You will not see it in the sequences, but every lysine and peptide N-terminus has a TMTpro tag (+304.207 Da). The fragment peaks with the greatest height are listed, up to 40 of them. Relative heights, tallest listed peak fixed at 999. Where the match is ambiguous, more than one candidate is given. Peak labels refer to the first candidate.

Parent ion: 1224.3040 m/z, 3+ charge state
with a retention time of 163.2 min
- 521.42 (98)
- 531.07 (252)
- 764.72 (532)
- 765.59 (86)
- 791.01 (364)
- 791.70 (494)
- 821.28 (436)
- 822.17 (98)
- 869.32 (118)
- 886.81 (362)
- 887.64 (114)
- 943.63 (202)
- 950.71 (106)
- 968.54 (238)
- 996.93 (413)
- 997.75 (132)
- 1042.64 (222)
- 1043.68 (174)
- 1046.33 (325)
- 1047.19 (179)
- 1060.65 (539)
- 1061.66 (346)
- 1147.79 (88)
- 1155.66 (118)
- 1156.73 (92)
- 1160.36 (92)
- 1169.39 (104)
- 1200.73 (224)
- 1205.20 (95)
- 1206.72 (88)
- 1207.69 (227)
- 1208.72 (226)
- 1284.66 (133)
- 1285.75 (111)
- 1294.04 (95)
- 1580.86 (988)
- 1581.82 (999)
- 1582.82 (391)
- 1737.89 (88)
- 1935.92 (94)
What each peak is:
mz,ion
1581.82,y11 isotope
1580.86,y11
1060.65,y7
764.72,b11++
996.93,b15++
791.01,y11++
886.81,b13++
1061.66,y7 isotope
1046.33,b16++
531.07,y7++
1207.69,y8
1042.64,b7
943.63,b6
1043.68,b7 isotope
1284.66,b9
869.32,y13++
1155.66,b8
1285.75,b9 isotope
950.71,y14++
521.42,y2-NH3
1156.73,b8 isotope
What it could be:
* DNNPVVVLENELMYGVPFEFPPEAQSK, probability 0.90
Precursor error: +0.4 ppm | Matched intensity: 67% | Bond coverage: 11 of 26 | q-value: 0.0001 | Protein: Pyruvate dehydrogenase E1 component subunit beta, mitochondrial (PDHB, P11177) | Protein positions: 193-219 | Taxon: Homo sapiens | Stretches of unproven order: D1-V6, N10-E11, L12-M13, P17-E19, P21-K27

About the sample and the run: The sample is from Homo sapiens. Trypsin digestion with RapiGest, TMTpro 16plex labelling, C18 SPE, Accucore150 column 180 min gradient, Orbitrap Fusion Lumos, MS3 TMT with real-time search. Protease for the digest: trypsin. For these measurements the instrument was Orbitrap Fusion Lumos and fragmentation was done by CID. MS2 resolution: low (0.5 m/z tolerance).